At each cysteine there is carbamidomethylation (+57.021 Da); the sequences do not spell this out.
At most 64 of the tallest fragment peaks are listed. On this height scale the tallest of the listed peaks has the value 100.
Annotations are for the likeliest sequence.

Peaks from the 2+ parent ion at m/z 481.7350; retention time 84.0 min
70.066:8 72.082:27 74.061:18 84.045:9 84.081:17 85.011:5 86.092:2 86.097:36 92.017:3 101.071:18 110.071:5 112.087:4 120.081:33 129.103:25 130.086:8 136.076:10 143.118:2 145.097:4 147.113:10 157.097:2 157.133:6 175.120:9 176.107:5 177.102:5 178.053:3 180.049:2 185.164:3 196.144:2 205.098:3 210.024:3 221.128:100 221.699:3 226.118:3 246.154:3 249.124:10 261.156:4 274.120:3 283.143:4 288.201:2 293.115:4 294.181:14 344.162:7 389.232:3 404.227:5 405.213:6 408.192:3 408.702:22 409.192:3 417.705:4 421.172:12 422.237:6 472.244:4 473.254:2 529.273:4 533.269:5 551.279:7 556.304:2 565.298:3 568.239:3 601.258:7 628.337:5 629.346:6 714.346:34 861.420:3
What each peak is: 221.13 = a2 | 714.35 = y5 | 120.08 = Imm-F | 129.10 = y1-18 | 74.06 = a1 | 101.07 = Imm-Q | 84.08 = Imm-K-17 | 294.18 = y2 | 421.17 = internal YEQ | 136.08 = Imm-Y | 249.12 = b2 | 147.11 = y1 | 84.05 = Imm-E-18 | 130.09 = y1-17 | 551.28 = y4 | 422.24 = y3 | 405.21 = y3-17 | 404.23 = y3-18 | 533.27 = y4-18 | 293.12 = internal YE | 861.42 = y6 | 568.24 = internal FYEQ
Likeliest peptide: TFYEQFK (secure)
Mods: none | Chemical formula: C47H63N9O13 | Monoisotopic mass: 961.4545 Da | Precursor error: +0.9 ppm | Share of listed intensity explained: 60% | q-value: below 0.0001 | Source protein: Xanthine phosphoribosyltransferase (xpt, Q99WJ1)

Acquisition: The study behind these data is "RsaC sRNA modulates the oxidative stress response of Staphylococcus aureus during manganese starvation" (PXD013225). The material is from Staphylococcus aureus. The study examines how the atypical small RNA RsaC of Staphylococcus aureus controls the oxidative stress response, manganese import and nutritional immunity. Label-free proteomics compared cytoplasmic proteins of tested strains grown for 6 h in BHI or in manganese-depleted (chelex-treated) BHI with or without added MnCl2. Conditions of this sample: material: cytoplasmic proteins; method: label-free nanoLC-MS/MS. Digested with trypsin.